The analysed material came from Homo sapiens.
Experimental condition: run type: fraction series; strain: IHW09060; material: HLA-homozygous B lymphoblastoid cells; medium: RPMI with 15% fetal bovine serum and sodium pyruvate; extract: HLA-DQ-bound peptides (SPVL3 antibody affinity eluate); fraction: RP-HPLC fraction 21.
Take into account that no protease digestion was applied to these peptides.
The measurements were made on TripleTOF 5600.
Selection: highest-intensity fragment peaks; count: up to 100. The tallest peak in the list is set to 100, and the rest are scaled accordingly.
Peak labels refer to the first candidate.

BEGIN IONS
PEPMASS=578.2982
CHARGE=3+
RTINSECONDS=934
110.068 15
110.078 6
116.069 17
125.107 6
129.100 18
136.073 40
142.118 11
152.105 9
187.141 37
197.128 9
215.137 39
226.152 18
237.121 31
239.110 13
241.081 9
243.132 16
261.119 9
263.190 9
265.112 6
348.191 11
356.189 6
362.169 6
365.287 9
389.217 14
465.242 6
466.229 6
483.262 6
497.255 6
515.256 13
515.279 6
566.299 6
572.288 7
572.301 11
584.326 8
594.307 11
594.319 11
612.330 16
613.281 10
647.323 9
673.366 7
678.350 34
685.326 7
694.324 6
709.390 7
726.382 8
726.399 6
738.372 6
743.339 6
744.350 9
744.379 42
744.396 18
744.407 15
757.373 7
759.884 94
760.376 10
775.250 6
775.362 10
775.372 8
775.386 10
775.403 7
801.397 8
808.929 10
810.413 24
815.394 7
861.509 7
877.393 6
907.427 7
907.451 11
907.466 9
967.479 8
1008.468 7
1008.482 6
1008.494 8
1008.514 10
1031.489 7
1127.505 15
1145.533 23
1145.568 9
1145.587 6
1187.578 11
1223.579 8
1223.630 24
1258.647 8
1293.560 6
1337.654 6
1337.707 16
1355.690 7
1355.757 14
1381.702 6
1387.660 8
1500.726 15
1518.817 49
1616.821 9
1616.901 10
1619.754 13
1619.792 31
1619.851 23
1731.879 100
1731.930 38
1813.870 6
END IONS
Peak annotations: {"647.323": "y5", "744.379": "y6 +P", "907.451": "y7 +Y", "1008.494": "y8 +T", "1145.533": "y9 +H", "1258.647": "y10 +L", "1355.690": "y11 +P", "678.350": "y11^2", "759.884": "y12^2 +Y", "1619.792": "y13 +T", "810.413": "y13^2", "215.137": "b2 +LT", "801.397": "b13^2", "243.132": "y2-H2O", "726.382": "y6-H2O", "1127.505": "y9-H2O", "1337.654": "y11-H2O", "1500.726": "y12-H2O", "197.128": "b2-H2O", "187.141": "a2", "572.288": "precursor-H2O^3", "362.169": "internal-TYP", "389.217": "internal-YPK", "515.256": "internal-LHTY", "613.281": "internal-PKEEE", "136.073": "Imm-Y", "760.376": "y12^2+i"}
First choice: LTYPLHTYPKEEEL
Probability: 0.99
Elemental formula: C81H121N17O25
Mass error: +0.5 ppm
Bond coverage: 10 of 13
Source protein: Transmembrane protein 59 (TMEM59, Q9BXS4)
Protein's organism: Homo sapiens
Observed mass: 1731.873 Da